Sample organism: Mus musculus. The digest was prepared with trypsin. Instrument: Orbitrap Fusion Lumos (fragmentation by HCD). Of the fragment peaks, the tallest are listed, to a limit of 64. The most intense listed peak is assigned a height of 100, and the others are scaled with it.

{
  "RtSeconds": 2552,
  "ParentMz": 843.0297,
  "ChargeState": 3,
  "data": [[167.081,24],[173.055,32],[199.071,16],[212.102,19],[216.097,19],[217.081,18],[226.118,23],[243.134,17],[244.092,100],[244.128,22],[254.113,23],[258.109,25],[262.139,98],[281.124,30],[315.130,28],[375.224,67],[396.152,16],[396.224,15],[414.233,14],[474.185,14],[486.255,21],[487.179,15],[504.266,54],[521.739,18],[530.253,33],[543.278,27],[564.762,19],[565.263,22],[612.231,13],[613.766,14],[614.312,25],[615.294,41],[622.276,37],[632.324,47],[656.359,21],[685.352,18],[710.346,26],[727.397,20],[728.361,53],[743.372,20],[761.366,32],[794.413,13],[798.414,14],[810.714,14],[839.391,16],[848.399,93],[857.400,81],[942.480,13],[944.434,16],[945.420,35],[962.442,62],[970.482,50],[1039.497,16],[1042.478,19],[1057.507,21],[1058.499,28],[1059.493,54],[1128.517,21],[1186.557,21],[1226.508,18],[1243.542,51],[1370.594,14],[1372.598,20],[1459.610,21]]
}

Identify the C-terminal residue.
Lysine [K].

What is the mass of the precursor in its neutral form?
Neutral mass: 2526.067 Da; formula: (m/z − 1.00728) × 3.

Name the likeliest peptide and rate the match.
GDAAGDKLELSEDS[+79.9663]PNSEQELDK [firm, 99%]

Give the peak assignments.
262.14 is y2, 375.22 is y3, 504.27 is y4, 632.32 is y5, 761.37 is y6, 848.40 is y7, 962.44 is y8, 1059.49 is y9, 530.25 is y9²⁺, 173.06 is b2, 244.09 is b3, 315.13 is b4, 487.18 is b6, 728.36 is b8, 857.40 is b9, 970.48 is b10, 1057.51 is b11, 1186.56 is b12, 244.13 is y2-H2O, 486.26 is y4-H2O, 614.31 is y5-H2O, 615.29 is y5-NH3, 944.43 is y8-H2O, 945.42 is y8-NH3, 521.74 is y9-NH3²⁺, 1128.52 is y10-H3PO4, 564.76 is y10-H3PO4²⁺, 1243.54 is y11-H3PO4, 622.28 is y11-H3PO4²⁺, 1459.61 is y13-H3PO4, 710.35 is b8-H2O, 839.39 is b9-H2O, 1039.50 is b11-H2O, 1370.59 is b14-H3PO4, 216.10 is a3, 199.07 is SE-H2O internal, 212.10 is PN internal, 217.08 is SE internal, 243.13 is LE internal, 258.11 is EQ internal, 414.23 is GDKL internal, 474.19 is SEQE internal, 565.26 is y10-H3PO4²⁺ M+1

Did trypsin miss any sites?
1 in total, after K7.

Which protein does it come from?
Sickle tail protein (Skt, A2AQ25), residues 1022 to 1044; the same sequence is also encoded elsewhere (other genes: 1).

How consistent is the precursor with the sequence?
The theoretical m/z is 843.0288, which gives an error of +1.0 ppm.

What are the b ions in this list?
b2, b3, b4, b6, b8, b9, b10, b11 and b12.